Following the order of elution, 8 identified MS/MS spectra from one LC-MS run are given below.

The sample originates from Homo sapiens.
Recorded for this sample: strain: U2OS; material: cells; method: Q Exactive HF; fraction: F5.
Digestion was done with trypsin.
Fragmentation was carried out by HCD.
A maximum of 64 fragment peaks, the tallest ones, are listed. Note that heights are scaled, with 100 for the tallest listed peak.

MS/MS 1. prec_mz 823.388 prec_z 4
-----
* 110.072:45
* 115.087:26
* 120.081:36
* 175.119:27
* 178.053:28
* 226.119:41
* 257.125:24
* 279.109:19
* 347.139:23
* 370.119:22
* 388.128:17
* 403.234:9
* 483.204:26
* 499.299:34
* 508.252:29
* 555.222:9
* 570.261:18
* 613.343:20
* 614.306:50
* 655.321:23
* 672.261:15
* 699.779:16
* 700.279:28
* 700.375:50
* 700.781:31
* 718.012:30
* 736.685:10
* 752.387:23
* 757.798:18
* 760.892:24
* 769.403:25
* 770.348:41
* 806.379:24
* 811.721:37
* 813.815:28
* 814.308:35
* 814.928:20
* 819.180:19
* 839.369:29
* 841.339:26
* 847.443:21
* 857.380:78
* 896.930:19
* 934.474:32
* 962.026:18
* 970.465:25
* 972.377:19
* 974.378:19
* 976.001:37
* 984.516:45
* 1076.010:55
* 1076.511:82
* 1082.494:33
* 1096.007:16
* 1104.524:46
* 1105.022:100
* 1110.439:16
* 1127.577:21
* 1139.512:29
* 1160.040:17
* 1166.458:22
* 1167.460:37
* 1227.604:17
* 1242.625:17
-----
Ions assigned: 175.119 (y1+ +R), 499.299 (y4+ +PLN), 613.343 (y5+ +N), 700.375 (y6+ +S), 847.443 (y7+ +F), 934.474 (y8+ +S), 896.930 (y17++), 970.465 (y18++ +F), 1076.010 (y20++ +PN), 1104.524 (y21++ +G), 736.685 (y21+++), 811.721 (y23+++ +PQ), 508.252 (b4+), 655.321 (b5+ +F), 770.348 (b6+ +D), 857.380 (b7+ +S), 1082.494 (b9+ +PQ), 1139.512 (b10+ +G), 570.261 (b10++), 1096.007 (y21-NH3++), 1160.040 (y22-NH3++), 839.369 (b7-H2O+), 226.119 (PQ internal), 110.072 (immonium H), 120.081 (immonium F), 1076.511 (y20++ isotope), 1105.022 (y21++ isotope)
Assignment: HEQIFDSPQGPNFNGPHGPGNQSFSNPLNR as its M+1 isotope
Est. probability: 0.90
Protein: Pre-mRNA cleavage complex 2 protein Pcf11 (PCF11, O94913) | Taxon: Homo sapiens

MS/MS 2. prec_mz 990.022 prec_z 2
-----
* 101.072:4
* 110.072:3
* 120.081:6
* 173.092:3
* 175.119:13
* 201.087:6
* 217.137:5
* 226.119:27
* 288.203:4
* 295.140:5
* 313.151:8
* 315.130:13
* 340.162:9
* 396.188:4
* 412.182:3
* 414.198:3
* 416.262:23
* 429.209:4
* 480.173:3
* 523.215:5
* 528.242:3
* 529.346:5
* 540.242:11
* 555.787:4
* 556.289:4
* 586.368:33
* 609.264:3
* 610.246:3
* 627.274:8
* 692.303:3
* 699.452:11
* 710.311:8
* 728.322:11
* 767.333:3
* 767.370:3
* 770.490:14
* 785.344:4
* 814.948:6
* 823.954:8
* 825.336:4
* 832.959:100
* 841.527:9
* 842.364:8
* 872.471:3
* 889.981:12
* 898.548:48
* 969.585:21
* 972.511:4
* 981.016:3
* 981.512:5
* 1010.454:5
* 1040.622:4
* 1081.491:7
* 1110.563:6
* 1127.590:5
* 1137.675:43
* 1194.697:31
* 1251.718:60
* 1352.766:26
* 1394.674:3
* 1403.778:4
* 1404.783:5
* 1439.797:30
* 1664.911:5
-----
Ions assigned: 175.119 (y1+ +R), 288.203 (y2+ +L), 416.262 (y4+ +GA), 529.346 (y5+ +L), 586.368 (y6+ +G), 699.452 (y7+ +L), 770.490 (y8+ +A), 841.527 (y9+ +A), 898.548 (y10+ +G), 969.585 (y11+ +A), 1040.622 (y12+ +A), 1137.675 (y13+ +P), 1194.697 (y14+ +G), 1251.718 (y15+ +G), 1352.766 (y16+ +T), 1439.797 (y17+ +S), 1664.911 (y19+ +PQ), 832.959 (y19++), 889.981 (y20++ +N), 201.087 (b2+ +AE), 315.130 (b3+ +N), 412.182 (b4+ +P), 540.242 (b5+ +Q), 627.274 (b6+ +S), 728.322 (b7+ +T), 785.344 (b8+ +G), 842.364 (b9+ +G), 1010.454 (b11+ +PA), 1081.491 (b12+ +A), 823.954 (y19-H2O++), 523.215 (b5-NH3+), 609.264 (b6-H2O+), 610.246 (b6-NH3+), 710.311 (b7-H2O+), 767.333 (b8-H2O+), 825.336 (b9-NH3+), 173.092 (a2+), 981.016 (precursor-H2O++), 981.512 (precursor-NH3++), 226.119 (PQ internal), 295.140 (PQS-H2O internal), 313.151 (PQS internal), 340.162 (NPQ internal), 414.198 (PQST internal), 528.242 (PQSTGG internal), 101.072 (immonium Q)
Assignment: AENPQSTGGPAAGAALGLGALR
Est. probability: 0.99
Protein: Doublesex- and mab-3-related transcription factor A1 (DMRTA1, Q5VZB9) | Taxon: Homo sapiens

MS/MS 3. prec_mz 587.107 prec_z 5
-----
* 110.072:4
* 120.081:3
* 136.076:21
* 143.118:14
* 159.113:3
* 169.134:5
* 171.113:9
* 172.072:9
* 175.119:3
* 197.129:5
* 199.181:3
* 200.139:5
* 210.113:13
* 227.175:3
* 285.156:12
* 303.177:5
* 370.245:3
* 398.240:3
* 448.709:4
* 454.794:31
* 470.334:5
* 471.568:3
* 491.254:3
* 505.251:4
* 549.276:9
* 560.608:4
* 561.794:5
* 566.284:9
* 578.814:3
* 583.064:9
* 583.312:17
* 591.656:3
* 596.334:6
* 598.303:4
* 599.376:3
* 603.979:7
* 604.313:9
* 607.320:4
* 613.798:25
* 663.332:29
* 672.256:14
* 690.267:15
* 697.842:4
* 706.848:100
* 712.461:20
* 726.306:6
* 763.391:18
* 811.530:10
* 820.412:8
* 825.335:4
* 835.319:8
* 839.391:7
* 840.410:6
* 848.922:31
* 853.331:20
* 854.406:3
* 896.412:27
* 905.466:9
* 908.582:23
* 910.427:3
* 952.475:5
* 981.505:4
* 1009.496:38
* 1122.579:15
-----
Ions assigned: 175.119 (y1+ +R), 303.177 (y2+ +Q), 549.276 (y9++), 613.798 (y10++ +E), 663.332 (y11++ +V), 706.848 (y12++ +S), 471.568 (y12+++), 763.391 (y13++ +I), 820.412 (y14++ +N), 848.922 (y15++ +G), 566.284 (y15+++), 905.466 (y16++ +L), 603.979 (y16+++), 171.113 (b2+ +AV), 607.320 (b6+), 896.412 (b9+ +SSD), 448.709 (b9++), 1009.496 (b10+ +L), 505.251 (b10++), 1122.579 (b11+ +I), 561.794 (b11++), 697.842 (y12-H2O++), 840.410 (y15-NH3++), 143.118 (a2+), 981.505 (a10+), 172.072 (GN internal), 199.181 (LI-CO internal), 227.175 (LI internal), 285.156 (LGN internal), 398.240 (ILGN internal), 110.072 (immonium H), 604.313 (y16+++ isotope)
Assignment: AVADHLSSDLILGNISVESLHGDREQR
Est. probability: 0.99
Protein: Probable ATP-dependent RNA helicase DDX43 (DDX43, Q9NXZ2) | Taxon: Homo sapiens

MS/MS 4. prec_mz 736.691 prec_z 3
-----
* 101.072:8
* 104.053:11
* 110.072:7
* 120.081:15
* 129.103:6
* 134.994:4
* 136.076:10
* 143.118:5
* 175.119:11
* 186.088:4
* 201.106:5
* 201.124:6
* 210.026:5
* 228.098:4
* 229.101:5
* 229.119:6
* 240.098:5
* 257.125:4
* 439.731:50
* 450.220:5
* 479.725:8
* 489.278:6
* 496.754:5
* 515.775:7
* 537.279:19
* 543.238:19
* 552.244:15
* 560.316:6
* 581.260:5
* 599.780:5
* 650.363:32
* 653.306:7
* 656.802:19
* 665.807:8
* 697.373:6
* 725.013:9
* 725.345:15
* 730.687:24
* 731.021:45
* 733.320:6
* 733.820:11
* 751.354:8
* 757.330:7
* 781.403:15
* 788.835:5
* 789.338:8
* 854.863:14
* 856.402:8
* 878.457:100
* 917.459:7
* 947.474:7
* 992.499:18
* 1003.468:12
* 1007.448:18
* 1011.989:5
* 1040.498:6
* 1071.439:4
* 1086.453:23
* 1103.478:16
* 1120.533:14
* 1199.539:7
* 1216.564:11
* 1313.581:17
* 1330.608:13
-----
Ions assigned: 175.119 (y1+ +R), 537.279 (y4+ +NFT), 650.363 (y5+ +L), 781.403 (y6+ +M), 878.457 (y7+ +P), 439.731 (y7++), 992.499 (y8+ +N), 496.754 (y8++), 1011.989 (y17++), 1040.498 (y18++ +G), 186.088 (b2+ +QG), 1103.478 (b10+), 552.244 (b10++), 1216.564 (b11+ +L), 1330.608 (b12+ +N), 665.807 (b12++), 757.330 (b7-NH3+), 856.402 (b8-NH3+), 1086.453 (b10-NH3+), 543.238 (b10-H2O++), 1199.539 (b11-NH3+), 599.780 (b11-H2O++), 1313.581 (b12-NH3+), 656.802 (b12-H2O++), 101.072 (a1+), 730.687 (precursor-H2O+++), 731.021 (precursor-NH3+++), 201.106 (PM-CO internal), 201.124 (DL-CO internal), 229.101 (PM internal), 229.119 (DL internal), 104.053 (immonium M), 120.081 (immonium F)
Assignment: QGMSDRVVDDLNPMLNFTR
Est. probability: 0.99
Protein: Helicase ARIP4 (RAD54L2, Q9Y4B4) | Taxon: Homo sapiens

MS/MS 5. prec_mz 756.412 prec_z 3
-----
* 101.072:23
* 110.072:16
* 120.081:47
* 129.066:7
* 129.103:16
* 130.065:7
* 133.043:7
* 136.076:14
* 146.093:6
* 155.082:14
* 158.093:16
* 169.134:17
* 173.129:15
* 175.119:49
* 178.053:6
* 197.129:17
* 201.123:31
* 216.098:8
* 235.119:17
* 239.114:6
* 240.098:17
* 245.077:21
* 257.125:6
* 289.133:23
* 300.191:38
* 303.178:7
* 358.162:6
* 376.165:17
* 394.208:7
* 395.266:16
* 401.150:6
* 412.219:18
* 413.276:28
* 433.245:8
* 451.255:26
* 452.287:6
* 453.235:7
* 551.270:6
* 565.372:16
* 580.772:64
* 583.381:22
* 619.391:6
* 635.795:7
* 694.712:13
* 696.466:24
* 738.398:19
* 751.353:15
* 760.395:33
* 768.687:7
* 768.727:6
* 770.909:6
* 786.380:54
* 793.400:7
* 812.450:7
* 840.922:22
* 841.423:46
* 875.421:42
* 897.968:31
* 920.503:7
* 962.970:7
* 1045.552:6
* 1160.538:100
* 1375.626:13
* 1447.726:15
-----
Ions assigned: 175.119 (y1+ +R), 303.178 (y2+ +Q), 760.395 (y6+), 875.421 (y7+ +N[Deamidated]), 1160.538 (y10+ +PGM), 580.772 (y10++), 1375.626 (y12+ +SQ), 786.380 (y14++ +PV), 201.123 (b2+ +SL), 300.191 (b3+ +V), 413.276 (b4+ +L), 583.381 (b6+ +LG), 696.466 (b7+ +L), 158.093 (y1-NH3+), 635.795 (y11-H2O++), 395.266 (b4-H2O+), 565.372 (b6-H2O+), 173.129 (a2+), 155.082 (PG internal), 169.134 (PV-CO internal), 197.129 (PV internal), 216.098 (SQ internal), 401.150 (PGMN[Deamidated] internal), 412.219 (PVSQ internal), 101.072 (immonium Q)
Assignment: SLVLLGLPVSQPGMN[Deamidated]SQLEQR
Est. probability: 0.98
Protein: Zinc finger protein 79 (ZNF79, Q15937) | Taxon: Homo sapiens

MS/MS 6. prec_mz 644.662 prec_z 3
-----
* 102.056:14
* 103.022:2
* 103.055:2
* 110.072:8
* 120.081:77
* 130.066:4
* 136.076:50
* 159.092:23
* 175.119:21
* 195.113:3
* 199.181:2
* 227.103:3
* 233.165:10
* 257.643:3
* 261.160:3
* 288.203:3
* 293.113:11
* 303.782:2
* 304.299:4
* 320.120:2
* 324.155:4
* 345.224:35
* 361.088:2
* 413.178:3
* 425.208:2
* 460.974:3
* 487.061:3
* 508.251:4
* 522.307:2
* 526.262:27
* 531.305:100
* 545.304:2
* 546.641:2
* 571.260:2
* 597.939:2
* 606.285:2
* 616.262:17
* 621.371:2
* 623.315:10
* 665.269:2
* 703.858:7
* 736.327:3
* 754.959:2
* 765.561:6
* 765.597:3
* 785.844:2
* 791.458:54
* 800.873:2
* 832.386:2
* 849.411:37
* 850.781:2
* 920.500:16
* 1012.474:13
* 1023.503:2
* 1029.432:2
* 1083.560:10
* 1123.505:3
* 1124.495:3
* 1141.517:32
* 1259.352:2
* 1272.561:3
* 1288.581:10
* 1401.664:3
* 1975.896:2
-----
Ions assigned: 175.119 (y1+ +R), 288.203 (y2+ +L), 345.224 (y3+ +G), 531.305 (y4+ +W), 791.458 (y6+ +FL), 920.500 (y7+ +E), 1083.560 (y8+ +Y), 703.858 (y11++ +PPE), 526.262 (b5+), 623.315 (b6+ +P), 849.411 (b8+ +PE), 1012.474 (b9+ +Y), 1141.517 (b10+ +E), 1288.581 (b11+ +F), 1401.664 (b12+ +L), 257.643 (y4-NH3++), 508.251 (b5-H2O+), 606.285 (b6-NH3+), 832.386 (b8-NH3+), 1123.505 (b10-H2O+), 1124.495 (b10-NH3+), 195.113 (PP internal), 227.103 (PE internal), 233.165 (FL-CO internal), 261.160 (FL internal), 293.113 (EY internal), 324.155 (PPE internal), 413.178 (PNSN internal), 616.262 (PPEYE internal), 102.056 (immonium E), 120.081 (immonium F), 136.076 (immonium Y), 159.092 (immonium W)
Assignment: IPNSNPPEYEFLWGLR
Est. probability: 0.95
Protein: Melanoma-associated antigen D4 (MAGED4, Q96JG8) | Taxon: Homo sapiens

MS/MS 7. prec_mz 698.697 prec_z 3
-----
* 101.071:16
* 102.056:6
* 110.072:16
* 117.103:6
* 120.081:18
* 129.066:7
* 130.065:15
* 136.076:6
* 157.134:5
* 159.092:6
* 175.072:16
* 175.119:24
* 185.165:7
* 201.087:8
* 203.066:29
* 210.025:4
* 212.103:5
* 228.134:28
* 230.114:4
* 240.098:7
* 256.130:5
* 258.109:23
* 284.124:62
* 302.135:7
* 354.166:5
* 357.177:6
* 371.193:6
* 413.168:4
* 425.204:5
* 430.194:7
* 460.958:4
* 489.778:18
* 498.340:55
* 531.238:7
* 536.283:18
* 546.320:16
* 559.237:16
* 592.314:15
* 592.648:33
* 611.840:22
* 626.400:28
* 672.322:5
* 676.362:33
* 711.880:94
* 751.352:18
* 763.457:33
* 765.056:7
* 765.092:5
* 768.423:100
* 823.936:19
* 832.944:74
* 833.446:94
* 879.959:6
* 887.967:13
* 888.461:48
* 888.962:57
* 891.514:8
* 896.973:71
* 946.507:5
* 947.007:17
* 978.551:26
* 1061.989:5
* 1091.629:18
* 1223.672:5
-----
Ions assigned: 175.119 (y1+ +R), 498.340 (y4+ +PII), 626.400 (y5+ +Q), 763.457 (y6+ +H), 891.514 (y7+ +Q), 978.551 (y8+ +S), 489.778 (y8++), 1091.629 (y9+ +L), 546.320 (y9++), 611.840 (y10++ +M), 676.362 (y11++ +E), 711.880 (y12++ +A), 768.423 (y13++ +I), 832.944 (y14++ +E), 896.973 (y15++ +Q), 946.507 (y16++ +V), 203.066 (b2+ +DS), 302.135 (b3+ +V), 430.194 (b4+ +Q), 559.237 (b5+ +E), 672.322 (b6+ +I), 823.936 (y14-H2O++), 887.967 (y15-H2O++), 888.461 (y15-NH3++), 284.124 (b3-H2O+), 413.168 (b4-NH3+), 175.072 (a2+), 531.238 (a5+), 201.087 (AE internal), 228.134 (VQ internal), 230.114 (QE-CO internal), 240.098 (QE-H2O internal), 258.109 (QE internal), 357.177 (VQE internal), 371.193 (QEI internal), 101.071 (immonium Q), 102.056 (immonium E), 110.072 (immonium H), 833.446 (y14++ isotope), 888.962 (y15-NH3++ isotope)
Assignment: DSVQEIAEMLSQHQPIIR
Est. probability: 0.99
Protein: Fanconi anemia group M protein (FANCM, Q8IYD8) | Taxon: Homo sapiens

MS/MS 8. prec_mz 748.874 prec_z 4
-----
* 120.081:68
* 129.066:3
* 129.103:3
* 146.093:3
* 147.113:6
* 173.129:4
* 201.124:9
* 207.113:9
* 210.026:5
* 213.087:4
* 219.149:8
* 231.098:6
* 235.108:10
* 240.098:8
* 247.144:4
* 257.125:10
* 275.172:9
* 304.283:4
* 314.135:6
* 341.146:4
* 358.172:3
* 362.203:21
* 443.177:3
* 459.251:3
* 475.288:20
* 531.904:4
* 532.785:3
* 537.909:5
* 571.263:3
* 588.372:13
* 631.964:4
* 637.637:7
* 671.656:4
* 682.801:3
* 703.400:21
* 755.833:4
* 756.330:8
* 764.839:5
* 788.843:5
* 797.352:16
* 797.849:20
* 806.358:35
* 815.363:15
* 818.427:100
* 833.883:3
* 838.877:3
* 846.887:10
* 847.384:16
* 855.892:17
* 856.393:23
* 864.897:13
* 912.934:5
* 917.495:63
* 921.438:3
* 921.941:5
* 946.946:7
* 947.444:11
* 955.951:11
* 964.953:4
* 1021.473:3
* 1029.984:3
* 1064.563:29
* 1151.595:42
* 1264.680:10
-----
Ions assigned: 147.113 (y1+ +K), 275.172 (y3+ +GA), 362.203 (y4+ +S), 475.288 (y5+ +I), 588.372 (y6+ +I), 703.400 (y7+ +D), 818.427 (y8+ +D), 917.495 (y9+ +V), 459.251 (y9++), 1064.563 (y10+ +F), 532.785 (y10++), 1151.595 (y11+ +S), 1264.680 (y12+ +L), 201.124 (b2+ +VT), 129.103 (y1-H2O+), 173.129 (a2+), 129.066 (GA internal), 207.113 (SF-CO internal), 213.087 (ET-H2O internal), 219.149 (FV-CO internal), 231.098 (ET internal), 235.108 (SF internal), 247.144 (FV internal), 120.081 (immonium F)
Assignment: VTDRMDHSKVETETVLSFVDDIISGAK
Est. probability: 0.90
Protein: Astrotactin-1 (ASTN1, O14525) | Taxon: Homo sapiens